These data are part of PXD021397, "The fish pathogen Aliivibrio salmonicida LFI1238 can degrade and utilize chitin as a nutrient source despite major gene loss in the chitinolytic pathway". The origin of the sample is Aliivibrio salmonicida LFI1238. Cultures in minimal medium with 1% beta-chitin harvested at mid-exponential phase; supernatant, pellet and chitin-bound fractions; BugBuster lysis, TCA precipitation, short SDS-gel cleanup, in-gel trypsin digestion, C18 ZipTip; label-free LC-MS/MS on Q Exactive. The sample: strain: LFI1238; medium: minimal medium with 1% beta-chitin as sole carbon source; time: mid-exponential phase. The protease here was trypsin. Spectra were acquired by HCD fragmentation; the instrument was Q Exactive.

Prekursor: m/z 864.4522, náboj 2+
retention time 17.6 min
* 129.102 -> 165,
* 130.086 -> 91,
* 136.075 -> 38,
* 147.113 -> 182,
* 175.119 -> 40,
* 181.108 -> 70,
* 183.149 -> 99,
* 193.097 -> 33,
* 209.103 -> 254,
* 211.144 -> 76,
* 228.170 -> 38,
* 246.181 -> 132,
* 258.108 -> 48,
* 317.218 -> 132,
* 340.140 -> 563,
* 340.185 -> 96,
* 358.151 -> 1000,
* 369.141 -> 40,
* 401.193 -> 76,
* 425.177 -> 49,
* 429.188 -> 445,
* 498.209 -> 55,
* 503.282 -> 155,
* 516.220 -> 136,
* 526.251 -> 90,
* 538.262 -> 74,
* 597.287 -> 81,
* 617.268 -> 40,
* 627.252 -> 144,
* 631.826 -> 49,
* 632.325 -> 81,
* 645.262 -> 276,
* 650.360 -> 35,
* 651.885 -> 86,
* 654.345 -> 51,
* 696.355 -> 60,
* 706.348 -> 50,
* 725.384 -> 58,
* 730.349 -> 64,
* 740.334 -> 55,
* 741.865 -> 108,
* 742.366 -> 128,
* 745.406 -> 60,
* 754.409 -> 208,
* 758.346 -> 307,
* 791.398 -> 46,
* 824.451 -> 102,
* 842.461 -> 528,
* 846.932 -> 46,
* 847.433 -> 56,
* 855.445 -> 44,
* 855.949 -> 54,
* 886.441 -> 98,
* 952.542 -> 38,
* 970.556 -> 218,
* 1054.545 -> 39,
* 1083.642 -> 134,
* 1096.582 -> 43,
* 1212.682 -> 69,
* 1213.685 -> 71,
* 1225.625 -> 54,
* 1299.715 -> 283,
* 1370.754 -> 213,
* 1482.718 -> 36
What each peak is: y1-H2O (129.102) | y1-NH3 (130.086) | imm Y (136.075) | y1 (147.113) | internal HA-CO (181.108) | internal PL-CO (183.149) | a2 (193.097) | internal HA (209.103) | internal PL (211.144) | y2-H2O (228.170) | y2 (246.181) | internal GEA (258.108) | y3 (317.218) | b3-H2O (340.140) | internal PLE (340.185) | b3 (358.151) | a4 (401.193) | internal HASE (425.177) | b4 (429.188) | b5-H2O (498.209) | y5 (503.282) | b5 (516.220) | internal PLEGE (526.251) | internal PLEGEA (597.287) | a6 (617.268) | b6-H2O (627.252) | y6 (632.325) | b6 (645.262) | y12(2+) (650.360) | b13(2+) (706.348) | a7 (730.349) | b7-H2O (740.334) | b14(2+) (741.865) | b14(2+) M+1 (742.366) | y7 (745.406) | y14(2+) (754.409) | b7 (758.346) | b15(2+) (791.398) | y8-H2O (824.451) | y8 (842.461) | parent-H2O(2+) (855.445) | parent-H2O(2+) M+1 (855.949) | b8 (886.441) | y9-H2O (952.542) | y9 (970.556) | y10 (1083.642) | b10 (1096.582) | y11 (1212.682) | y11 M+1 (1213.685) | b11 (1225.625) | y12 (1299.715) | y13 (1370.754) | b14 (1482.718)
Interpretation: GYHASEIKPLEGEAVK
Match probability: 0.99
Not ruled out: none
Theoretical neutral mass: 1726.8890 Da
Precursor mass error: +0.5 ppm
Bond coverage: 13 of 15
Source protein: Cold shock-like protein CspD (cspD, B6EIX2)
Location: 58-73
Residues whose order the peaks leave open: G1-Y2, G12-E13